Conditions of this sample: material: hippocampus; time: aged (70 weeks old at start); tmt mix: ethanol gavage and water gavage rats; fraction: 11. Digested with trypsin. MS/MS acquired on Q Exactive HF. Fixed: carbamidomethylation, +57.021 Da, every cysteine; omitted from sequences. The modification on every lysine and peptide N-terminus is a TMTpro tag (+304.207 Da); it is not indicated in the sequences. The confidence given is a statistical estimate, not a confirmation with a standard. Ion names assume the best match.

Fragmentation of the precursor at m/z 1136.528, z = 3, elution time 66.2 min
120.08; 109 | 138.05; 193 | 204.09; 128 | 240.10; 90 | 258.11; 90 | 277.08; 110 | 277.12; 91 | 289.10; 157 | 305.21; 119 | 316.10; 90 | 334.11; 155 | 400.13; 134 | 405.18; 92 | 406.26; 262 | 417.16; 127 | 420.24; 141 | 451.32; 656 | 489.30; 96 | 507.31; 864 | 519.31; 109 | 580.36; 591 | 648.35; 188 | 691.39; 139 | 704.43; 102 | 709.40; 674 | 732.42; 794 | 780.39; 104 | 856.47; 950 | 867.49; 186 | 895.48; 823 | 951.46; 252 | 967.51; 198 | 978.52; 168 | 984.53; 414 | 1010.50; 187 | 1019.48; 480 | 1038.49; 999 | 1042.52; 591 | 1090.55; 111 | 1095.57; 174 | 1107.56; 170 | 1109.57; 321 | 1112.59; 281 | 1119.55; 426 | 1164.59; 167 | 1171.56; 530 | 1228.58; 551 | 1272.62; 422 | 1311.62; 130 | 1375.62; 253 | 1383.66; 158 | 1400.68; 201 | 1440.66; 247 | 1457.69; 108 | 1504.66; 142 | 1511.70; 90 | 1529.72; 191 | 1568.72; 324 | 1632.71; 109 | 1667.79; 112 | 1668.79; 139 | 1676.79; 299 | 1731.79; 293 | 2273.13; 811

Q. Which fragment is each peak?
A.
m/z 451.32: y1
m/z 580.36: y2
m/z 709.40: y3
m/z 856.47: y4
m/z 984.53: y5
m/z 1112.59: y6
m/z 1272.62: y7
m/z 1400.68: y8
m/z 1529.72: y9
m/z 1676.79: y10
m/z 406.26: b1
m/z 507.31: b2
m/z 732.42: b4
m/z 895.48: b5
m/z 1042.52: b6
m/z 1171.56: b7
m/z 1228.58: b8
m/z 1375.62: b9
m/z 1504.66: b10
m/z 1632.71: b11
m/z 1731.79: b12
m/z 691.39: y3-H2O
m/z 967.51: y5-NH3
m/z 1095.57: y6-NH3
m/z 1383.66: y8-NH3
m/z 1511.70: y9-H2O
m/z 489.30: b2-H2O
m/z 978.52: b6-CH4SO
m/z 1107.56: b7-CH4SO
m/z 1164.59: b8-CH4SO
m/z 1311.62: b9-CH4SO
m/z 1440.66: b10-CH4SO
m/z 1568.72: b11-CH4SO
m/z 1667.79: b12-CH4SO
m/z 704.43: a4
m/z 867.49: a5
m/z 240.10: internal EQ-H2O
m/z 258.11: internal EQ
m/z 277.08: internal M(+15.99)E
m/z 277.12: internal FE
m/z 289.10: internal QC
m/z 316.10: internal M(+15.99)EG-H2O
m/z 334.11: internal M(+15.99)EG
m/z 405.18: internal FEQ
m/z 417.16: internal QCQ
m/z 120.08: imm F
m/z 305.21: intact tag
m/z 1668.79: b12-CH4SO isotope

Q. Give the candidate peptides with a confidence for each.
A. TTPQYM(+15.99)EGM(+15.99)EQVFEQCQQFEEK
Probability correct: 99%
Runners-up: nothing close

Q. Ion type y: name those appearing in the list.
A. y1, y2, y3, y4, y5, y6, y7, y8, y9 and y10.